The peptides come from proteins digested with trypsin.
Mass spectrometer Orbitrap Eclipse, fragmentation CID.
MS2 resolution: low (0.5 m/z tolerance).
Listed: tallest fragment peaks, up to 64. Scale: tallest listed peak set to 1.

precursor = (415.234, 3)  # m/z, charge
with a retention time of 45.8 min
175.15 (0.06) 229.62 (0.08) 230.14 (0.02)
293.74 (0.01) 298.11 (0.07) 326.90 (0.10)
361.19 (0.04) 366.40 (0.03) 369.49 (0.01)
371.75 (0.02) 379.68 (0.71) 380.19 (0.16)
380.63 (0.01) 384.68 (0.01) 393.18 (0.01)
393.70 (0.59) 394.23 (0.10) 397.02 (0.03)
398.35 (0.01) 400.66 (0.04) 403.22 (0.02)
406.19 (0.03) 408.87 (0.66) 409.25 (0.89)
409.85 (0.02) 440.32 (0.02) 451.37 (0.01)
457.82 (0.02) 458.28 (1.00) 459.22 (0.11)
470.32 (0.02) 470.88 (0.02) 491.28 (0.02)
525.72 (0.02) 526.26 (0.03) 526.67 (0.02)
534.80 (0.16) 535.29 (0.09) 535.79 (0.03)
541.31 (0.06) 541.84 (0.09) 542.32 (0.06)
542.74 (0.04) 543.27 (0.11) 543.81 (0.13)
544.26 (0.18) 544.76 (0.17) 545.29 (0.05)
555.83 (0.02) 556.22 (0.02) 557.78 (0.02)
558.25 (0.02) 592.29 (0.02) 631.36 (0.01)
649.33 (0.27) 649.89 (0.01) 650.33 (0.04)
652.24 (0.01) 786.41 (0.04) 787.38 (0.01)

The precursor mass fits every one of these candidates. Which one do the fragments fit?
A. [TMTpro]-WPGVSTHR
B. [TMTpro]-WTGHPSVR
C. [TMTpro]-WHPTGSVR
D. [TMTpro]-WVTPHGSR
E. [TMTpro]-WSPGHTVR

It's B: [TMTpro]-WTGHPSVR.

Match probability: 99%
Assignments:
175.15 y1+
229.62 y4++
298.11 y5++
326.90 y6++
361.19 y3+
393.70 b4++
409.25 parent-H2O+++
458.28 y4+
459.22 y4+ isotope
535.29 b7++
649.33 b3+
786.41 b4+
787.38 b4+ isotope